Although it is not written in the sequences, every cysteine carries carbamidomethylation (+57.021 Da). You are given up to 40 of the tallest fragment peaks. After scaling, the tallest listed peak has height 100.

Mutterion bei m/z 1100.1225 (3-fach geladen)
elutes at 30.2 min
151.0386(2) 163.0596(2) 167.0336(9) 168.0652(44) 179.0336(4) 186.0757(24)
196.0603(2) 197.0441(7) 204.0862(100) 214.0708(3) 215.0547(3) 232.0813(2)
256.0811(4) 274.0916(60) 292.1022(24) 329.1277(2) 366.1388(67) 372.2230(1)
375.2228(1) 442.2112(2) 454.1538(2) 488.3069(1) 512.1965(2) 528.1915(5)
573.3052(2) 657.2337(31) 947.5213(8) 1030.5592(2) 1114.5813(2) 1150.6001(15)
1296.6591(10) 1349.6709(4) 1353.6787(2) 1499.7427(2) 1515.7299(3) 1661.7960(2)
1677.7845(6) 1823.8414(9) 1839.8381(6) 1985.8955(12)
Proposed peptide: N(HexNAc4Hex5Fuc1NeuAc2)MTLLVEK - probable, 90%
Elemental formula: C131H220N16O78S
Calculated monoisotopic mass: 3297.3461 Da
Error: -0.1 ppm
Intensity explained: 85%
Backbone bonds with an ion: 2 of 7
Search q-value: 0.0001
Observed mass: 3297.346 Da
Fragment matches:
ion	m/z
y3	375.2228
y4	488.3069
b5	573.3052
b3-H2O	329.1277
b4-H2O	442.2112
ox HexNAc-2H2O	168.0652
ox HexNAc-H2O	186.0757
ox HexNAc	204.0862
ox NeuAc-H2O	274.0916
ox NeuAc	292.1022
ox HexHexNAc	366.1388
ox HexHexNAcFuc	512.1965
ox Hex2HexNAc	528.1915
ox HexHexNAcNeuAc	657.2337
Y0	947.5213
Y1	1150.6001
Y1+Fuc	1296.6591
Y2	1353.6787
Y2+Fuc	1499.7427
Y3	1515.7299
Y4	1677.7845
Y5	1839.8381

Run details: The digest was prepared with trypsin. Precursors were fragmented using HCD.